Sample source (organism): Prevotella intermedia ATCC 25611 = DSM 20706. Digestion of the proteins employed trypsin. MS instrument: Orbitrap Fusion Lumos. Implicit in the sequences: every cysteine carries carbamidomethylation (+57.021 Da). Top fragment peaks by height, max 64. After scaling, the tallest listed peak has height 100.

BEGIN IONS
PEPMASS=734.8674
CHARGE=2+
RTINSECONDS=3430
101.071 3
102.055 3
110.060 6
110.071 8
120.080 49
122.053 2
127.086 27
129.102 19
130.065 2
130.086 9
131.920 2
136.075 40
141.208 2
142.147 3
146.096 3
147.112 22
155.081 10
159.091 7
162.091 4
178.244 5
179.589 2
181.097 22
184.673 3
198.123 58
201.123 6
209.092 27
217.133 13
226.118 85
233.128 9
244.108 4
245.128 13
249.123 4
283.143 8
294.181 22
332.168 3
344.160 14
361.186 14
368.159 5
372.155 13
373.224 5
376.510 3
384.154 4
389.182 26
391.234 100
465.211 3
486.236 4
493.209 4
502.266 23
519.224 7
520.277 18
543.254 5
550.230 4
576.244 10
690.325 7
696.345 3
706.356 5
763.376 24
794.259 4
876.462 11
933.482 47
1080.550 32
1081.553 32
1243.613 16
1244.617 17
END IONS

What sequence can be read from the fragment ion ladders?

Neutral mass 1467.720 Da (precursor m/z 734.8674, 2+).

y ions in order from the C-terminus, measured from water plus a proton (19.018):
y1 147.112: +128.094 = K
y2 294.181: +147.069 = F
y3 391.234: +97.053 = P
y4 520.277: +129.043 = E
y(n) 876.462: +356.185 = unidentified residues
y(n) 933.482: +57.020 = G
y(n) 1080.550: +147.068 = F
y(n) 1243.613: +163.063 = Y
Difference between MH+ and the last y ion: 225.11 = a gap consistent with P + Q

Take a proton (1.007) as the start and read the b series from the N-terminus:
b(n) 155.081: +154.074 = a gap consistent with G + P
b(n) 226.118: +71.037 = A
b(n) 389.182: +163.064 = Y
b(n) 706.356: +317.174 = unidentified residues
b(n) 763.376: +57.020 = G

Joining the ladders at b 706.356 and y 876.462: 113.08 = L/I
Joining the ladders at b 763.376 and y 520.277: 186.08 = W

Putting the steps together: <gap 154.074>AYFGLGWEPFK. This is not a full sequence. Each L may be isoleucine.

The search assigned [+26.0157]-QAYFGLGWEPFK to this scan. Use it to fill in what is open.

154.074: [+26.0157]-Q, 154.074 by calculation
Its calculated mass is 1467.719 Da, and the precursor gives 1467.720.

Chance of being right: 0.85
Annotation: Imm-Q = 101.071, Imm-E = 102.055, Imm-F = 120.080, a_1 = 127.086, y_1-H2O = 129.102, y_1-NH3 = 130.086, Imm-Y = 136.075, y_1 = 147.112, b_1 = 155.081, Imm-W = 159.091, a_2 = 198.123, b_2-NH3 = 209.092, internal PF-CO = 217.133, b_2 = 226.118, internal GW = 244.108, internal PF = 245.128, y_2 = 294.181, a_3 = 361.186, internal YFG = 368.159, b_3-NH3 = 372.155, y_3-H2O = 373.224, b_3 = 389.182, y_3 = 391.234, internal LGWE = 486.236, y_4-H2O = 502.266, b_4-NH3 = 519.224, y_4 = 520.277, b_5-NH3 = 576.244, b_6 = 706.356, b_7 = 763.376, y_7 = 876.462, y_8 = 933.482, y_9 = 1080.550, y_9 isotope = 1081.553, y_10 = 1243.613, y_10 isotope = 1244.617